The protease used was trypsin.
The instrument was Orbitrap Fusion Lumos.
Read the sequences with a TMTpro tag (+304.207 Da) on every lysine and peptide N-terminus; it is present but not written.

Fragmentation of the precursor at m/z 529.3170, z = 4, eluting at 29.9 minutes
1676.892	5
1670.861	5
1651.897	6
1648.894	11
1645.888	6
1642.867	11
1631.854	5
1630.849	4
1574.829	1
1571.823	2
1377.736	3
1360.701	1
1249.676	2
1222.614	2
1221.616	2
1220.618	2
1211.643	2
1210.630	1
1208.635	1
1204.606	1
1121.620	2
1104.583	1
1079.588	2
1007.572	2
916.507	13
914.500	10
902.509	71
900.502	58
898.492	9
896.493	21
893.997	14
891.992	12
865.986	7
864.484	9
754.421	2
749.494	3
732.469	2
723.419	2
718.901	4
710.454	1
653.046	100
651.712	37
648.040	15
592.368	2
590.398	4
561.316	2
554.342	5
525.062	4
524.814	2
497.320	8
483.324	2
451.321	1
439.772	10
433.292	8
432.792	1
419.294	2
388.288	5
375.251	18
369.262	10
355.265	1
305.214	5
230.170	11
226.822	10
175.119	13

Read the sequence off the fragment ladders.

Precursor record: m/z 529.3170 | charge 4+ | neutral mass 2113.239 Da.

y series | from C-terminus | start H2O + H+ (19.018):
y1 175.119: +156.101 = R
y(n) 749.494: +574.375 = an unread stretch
y(n) 1007.572: +258.078 = maybe E + E
y(n) 1121.620: +114.048 = N
y(n) 1249.676: +128.056 = Q
y(n) 1377.736: +128.060 = Q
MH+ exceeds the last y ion by 736.51, corresponding to K(+304.21) with the terminal +304.21

Result: KQQN<gap 258.078><gap 574.375>R, incomplete where a mass is shown.

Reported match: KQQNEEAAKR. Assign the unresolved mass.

258.078 Da is EE, whose residues add up to 258.085.
574.375 Da is AAK[TMTpro], whose residues add up to 574.376.
Peptide mass: 2113.243 Da (calculated).

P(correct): 99%
Peak labels:
y1+ 175.119
y3+++ 226.822
whole tag 305.214
b1++ 369.262
y4++ 375.251
b2++ 433.292
y5++ 439.772
b3++ 497.320
precursor-H2O++++ 524.814
precursor-NH3++++ 525.062
b4++ 554.342
y7++ 561.316
y2-NH3+ 590.398
b7++ 718.901
y4-NH3+ 732.469
y4+ 749.494
b8++ 754.421
y6+ 1007.572
y7+ 1121.620
y8+ 1249.676
y9-NH3+ 1360.701
y9+ 1377.736